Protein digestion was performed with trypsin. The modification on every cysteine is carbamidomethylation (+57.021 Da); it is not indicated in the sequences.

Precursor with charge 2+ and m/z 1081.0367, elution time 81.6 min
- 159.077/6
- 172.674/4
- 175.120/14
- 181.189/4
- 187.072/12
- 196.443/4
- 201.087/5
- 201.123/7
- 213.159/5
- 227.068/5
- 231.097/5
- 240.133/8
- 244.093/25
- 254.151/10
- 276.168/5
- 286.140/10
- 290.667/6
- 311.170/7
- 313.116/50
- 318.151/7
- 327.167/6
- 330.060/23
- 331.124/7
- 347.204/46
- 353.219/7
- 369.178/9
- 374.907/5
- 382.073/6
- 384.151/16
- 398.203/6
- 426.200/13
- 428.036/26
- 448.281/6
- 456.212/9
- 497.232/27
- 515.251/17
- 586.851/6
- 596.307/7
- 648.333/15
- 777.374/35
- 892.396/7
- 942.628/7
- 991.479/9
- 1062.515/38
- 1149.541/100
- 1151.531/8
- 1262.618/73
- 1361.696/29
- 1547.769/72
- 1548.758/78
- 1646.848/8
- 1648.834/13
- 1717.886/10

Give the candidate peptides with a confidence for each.
DAGSIAVGEVISAVDESVDATR
Est. probability: 0.99

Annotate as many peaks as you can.
y1 = 175.120, y2 = 276.168, y3 = 347.204, y6 = 648.333, y7 = 777.374, y8 = 892.396, y9 = 991.479, y10 = 1062.515, y11 = 1149.541, y12 = 1262.618, y13 = 1361.696, y15 = 1547.769, y16 = 1646.848, y17 = 1717.886, b2 = 187.072, b3 = 244.093, b4 = 331.124, b6 = 515.251, b4-H2O = 313.116, b5-H2O = 426.200, b6-H2O = 497.232, b7-H2O = 596.307, a2 = 159.077, int. SI = 201.123, int. VI = 213.159, int. VGE = 286.140

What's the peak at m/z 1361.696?
At m/z 1361.696: y13, corresponding to the last 13 residues (VISAVDESVDATR), charge 1+.

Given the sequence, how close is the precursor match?
Error in ppm: +2.0 (calculated m/z 1081.0346).

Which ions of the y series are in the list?
y1, y2, y3, y6, y7, y8, y9, y10, y11, y12, y13, y15, y16 and y17.

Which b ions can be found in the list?
b2, b3, b4 and b6.